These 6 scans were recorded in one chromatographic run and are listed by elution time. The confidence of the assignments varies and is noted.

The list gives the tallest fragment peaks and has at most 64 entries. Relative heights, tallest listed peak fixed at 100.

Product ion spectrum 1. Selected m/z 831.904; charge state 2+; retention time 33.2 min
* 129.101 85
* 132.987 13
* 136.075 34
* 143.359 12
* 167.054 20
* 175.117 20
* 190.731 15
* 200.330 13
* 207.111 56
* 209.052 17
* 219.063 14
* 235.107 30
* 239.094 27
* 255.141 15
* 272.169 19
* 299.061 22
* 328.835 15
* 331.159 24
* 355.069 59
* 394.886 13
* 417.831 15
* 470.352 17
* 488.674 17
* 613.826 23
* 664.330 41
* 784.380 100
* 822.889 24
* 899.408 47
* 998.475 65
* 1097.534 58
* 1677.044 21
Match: AYSDKVVDHFNNPR at M+1
Chance of being right: 0.99
Close rivals: none found
Modified residues: none | Matched intensity: 56% | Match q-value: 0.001
Peak identities:
175.117  y(1)
272.169  y(2)
784.380  y(6)
899.408  y(7)
998.475  y(8)
1097.534  y(9)
235.107  b(2)
664.330  b(6)
255.141  y(2)-NH3
207.111  a(2)
822.889  precursor-NH3++
331.159  internal SDK
136.075  Y immonium

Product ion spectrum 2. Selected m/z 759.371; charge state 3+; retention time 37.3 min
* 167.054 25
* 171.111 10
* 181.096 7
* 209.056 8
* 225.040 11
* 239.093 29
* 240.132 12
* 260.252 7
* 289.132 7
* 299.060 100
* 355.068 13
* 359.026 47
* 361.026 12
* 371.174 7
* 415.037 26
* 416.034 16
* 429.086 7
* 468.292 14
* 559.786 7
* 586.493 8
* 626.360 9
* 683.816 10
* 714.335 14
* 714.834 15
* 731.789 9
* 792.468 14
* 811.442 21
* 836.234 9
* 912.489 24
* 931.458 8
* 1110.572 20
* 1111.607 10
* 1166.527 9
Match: SSGKHDIYYNPTTGQSAPVPR at M+1
Chance of being right: 0.80
Close rivals: SSGKHDIYYN[+0.9840]PTTGQSAPVPR, probability 0.05
A deamidated peptide is hard to tell from a heavier isotope of the unmodified one.
Peak identities (top candidate):
468.292  y(4)
626.360  y(6)
811.442  y(8)
912.489  y(9)

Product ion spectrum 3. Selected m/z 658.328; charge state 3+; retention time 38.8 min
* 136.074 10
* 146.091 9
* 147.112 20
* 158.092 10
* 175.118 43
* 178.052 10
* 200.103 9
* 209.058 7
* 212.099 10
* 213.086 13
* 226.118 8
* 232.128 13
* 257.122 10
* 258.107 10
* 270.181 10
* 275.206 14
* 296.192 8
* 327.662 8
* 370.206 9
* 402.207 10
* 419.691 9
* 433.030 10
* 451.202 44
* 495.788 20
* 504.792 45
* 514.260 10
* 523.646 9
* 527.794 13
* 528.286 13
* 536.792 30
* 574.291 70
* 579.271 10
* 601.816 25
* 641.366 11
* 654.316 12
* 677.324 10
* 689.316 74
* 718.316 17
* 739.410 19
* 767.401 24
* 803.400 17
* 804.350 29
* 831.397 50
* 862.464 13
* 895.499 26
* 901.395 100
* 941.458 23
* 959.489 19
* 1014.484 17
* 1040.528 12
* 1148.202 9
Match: VREEM[+15.9949]GIKLPDN[+0.9840]GENVR
Chance of being right: 0.99
Close rivals: none found
Modified residues: oxidation on M5 and deamidation on N12 | Matched intensity: 59% | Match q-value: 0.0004
Peak identities:
175.118  y(1)
574.291  y(5)
689.316  y(6)
804.350  y(7)
901.395  y(8)
451.202  y(8)++
1014.484  y(9)
514.260  b(4)
718.316  b(6)
831.397  b(7)
959.489  b(8)
536.792  b(9)++
158.092  y(1)-NH3
654.316  b(6)-CH4SO
767.401  b(7)-CH4SO
895.499  b(8)-CH4SO
803.400  a(7)
213.086  internal PD

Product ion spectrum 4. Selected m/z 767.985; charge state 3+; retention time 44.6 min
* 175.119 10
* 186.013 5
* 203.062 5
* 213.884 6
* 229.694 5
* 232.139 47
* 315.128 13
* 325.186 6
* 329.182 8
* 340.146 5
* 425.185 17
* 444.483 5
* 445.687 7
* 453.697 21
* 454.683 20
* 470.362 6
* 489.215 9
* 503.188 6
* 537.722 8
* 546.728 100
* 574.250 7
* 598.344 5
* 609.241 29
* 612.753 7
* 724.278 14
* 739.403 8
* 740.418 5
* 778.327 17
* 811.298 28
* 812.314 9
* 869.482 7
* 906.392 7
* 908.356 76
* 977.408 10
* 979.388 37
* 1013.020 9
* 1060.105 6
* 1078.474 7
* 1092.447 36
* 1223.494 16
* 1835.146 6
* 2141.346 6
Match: MAHTHAEAGADMVAPSDMMDGR at M+1
Chance of being right: 0.99
Close rivals: none found
Modified residues: none | Matched intensity: 81% | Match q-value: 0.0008
Peak identities:
175.119  y(1)
232.139  y(2)
609.241  y(5)
724.278  y(6)
811.298  y(7)
908.356  y(8)
454.683  y(8)++
979.388  y(9)
1078.474  y(10)
340.146  b(3)
778.327  b(7)
425.185  b(8)++
906.392  b(9)
453.697  b(9)++
977.408  b(10)
489.215  b(10)++
1092.447  b(11)
546.728  b(11)++
1223.494  b(12)
445.687  y(8)-H2O++
537.722  b(11)-H2O++
315.128  internal AGAD

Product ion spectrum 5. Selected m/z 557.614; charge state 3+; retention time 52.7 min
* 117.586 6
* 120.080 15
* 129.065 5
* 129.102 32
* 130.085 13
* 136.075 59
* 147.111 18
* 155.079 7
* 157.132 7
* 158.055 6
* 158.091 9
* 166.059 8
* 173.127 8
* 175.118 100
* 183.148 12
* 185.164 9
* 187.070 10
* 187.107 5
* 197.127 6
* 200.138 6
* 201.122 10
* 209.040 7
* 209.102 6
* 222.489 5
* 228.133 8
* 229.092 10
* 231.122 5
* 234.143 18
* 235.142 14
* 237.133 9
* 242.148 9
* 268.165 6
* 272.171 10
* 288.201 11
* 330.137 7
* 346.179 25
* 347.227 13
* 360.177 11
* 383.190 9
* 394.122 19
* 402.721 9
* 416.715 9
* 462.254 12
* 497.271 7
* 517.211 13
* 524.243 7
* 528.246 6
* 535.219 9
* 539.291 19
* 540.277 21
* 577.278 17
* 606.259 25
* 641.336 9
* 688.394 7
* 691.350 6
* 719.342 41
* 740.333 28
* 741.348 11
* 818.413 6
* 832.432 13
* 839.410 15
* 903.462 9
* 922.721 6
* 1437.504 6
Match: DN[-17.0265]GKHALIVYDDLSK
Chance of being right: 0.70
Close rivals: none found
Peak identities:
147.111  y(1)
234.143  y(2)
347.227  y(3)
462.254  y(4)
577.278  y(5)
740.333  y(6)
839.410  y(7)
535.219  b(5)
606.259  b(6)
719.342  b(7)
360.177  b(7)++
832.432  b(8)
416.715  b(8)++
129.102  y(1)-H2O
130.085  y(1)-NH3
517.211  b(5)-H2O
691.350  a(7)
394.122  internal YDD
136.075  Y immonium

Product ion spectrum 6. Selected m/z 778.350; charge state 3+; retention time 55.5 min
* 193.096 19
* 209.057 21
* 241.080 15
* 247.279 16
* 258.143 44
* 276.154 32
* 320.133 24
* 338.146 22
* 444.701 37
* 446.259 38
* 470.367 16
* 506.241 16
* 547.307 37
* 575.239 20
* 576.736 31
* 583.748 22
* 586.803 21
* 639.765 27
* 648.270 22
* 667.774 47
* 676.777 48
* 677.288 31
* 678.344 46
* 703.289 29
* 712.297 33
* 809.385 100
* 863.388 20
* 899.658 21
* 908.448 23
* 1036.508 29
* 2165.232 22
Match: EAHERPEGMEEGAVMMTGLEK at M+2
Chance of being right: 0.99
Close rivals: none found
Modified residues: none | Matched intensity: 70% | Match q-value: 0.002
Peak identities:
276.154  y(2)
446.259  y(4)
547.307  y(5)
678.344  y(6)
809.385  y(7)
908.448  y(8)
1036.508  y(10)
338.146  b(3)
583.748  b(10)++
648.270  b(11)++
676.777  b(12)++
712.297  b(13)++
258.143  y(2)-H2O
320.133  b(3)-H2O
444.701  b(8)-H2O++
575.239  b(10)-NH3++
667.774  b(12)-H2O++
703.289  b(13)-H2O++

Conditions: Source organism: Nitrospira moscoviensis. Proteins were subjected to digestion with trypsin. The mass spectrometer was Q Exactive.